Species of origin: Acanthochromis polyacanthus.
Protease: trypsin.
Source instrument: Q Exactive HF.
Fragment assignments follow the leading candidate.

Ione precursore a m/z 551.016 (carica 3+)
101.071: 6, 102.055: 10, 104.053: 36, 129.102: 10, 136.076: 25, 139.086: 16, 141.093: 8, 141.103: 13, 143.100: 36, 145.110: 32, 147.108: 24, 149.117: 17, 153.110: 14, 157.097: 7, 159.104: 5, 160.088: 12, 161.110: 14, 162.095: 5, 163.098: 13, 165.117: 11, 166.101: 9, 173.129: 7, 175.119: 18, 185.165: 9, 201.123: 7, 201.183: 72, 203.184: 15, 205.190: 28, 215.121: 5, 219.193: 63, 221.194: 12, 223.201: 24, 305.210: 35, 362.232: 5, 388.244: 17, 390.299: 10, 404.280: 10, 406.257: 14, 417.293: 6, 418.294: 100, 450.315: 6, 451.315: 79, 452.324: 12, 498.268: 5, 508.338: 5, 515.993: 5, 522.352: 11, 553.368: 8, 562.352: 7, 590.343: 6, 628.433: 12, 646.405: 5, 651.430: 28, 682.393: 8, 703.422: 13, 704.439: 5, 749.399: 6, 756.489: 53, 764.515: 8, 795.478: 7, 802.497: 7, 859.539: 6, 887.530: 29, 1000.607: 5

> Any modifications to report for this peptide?
Yes, the peptide carries an iTRAQ 8-plex tag on the N-terminus and an iTRAQ 8-plex tag on K10.

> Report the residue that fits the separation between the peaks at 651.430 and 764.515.
For a gap of 113.085, the match is leucine or isoleucine (L/I), with residue mass 113.084.

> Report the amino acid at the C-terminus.
Lysine, i.e. K.

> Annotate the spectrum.
104.053 imm M, 305.210 intact tag, 390.299 a1, 418.294 b1, 451.315 y1, 628.433 b3, 651.430 y3, 756.489 b5, 764.515 y4, 887.530 b6, 1000.607 b7

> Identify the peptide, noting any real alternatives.
* [iTRAQ8plex]-LPLAGMIVTK[iTRAQ8plex] | 99%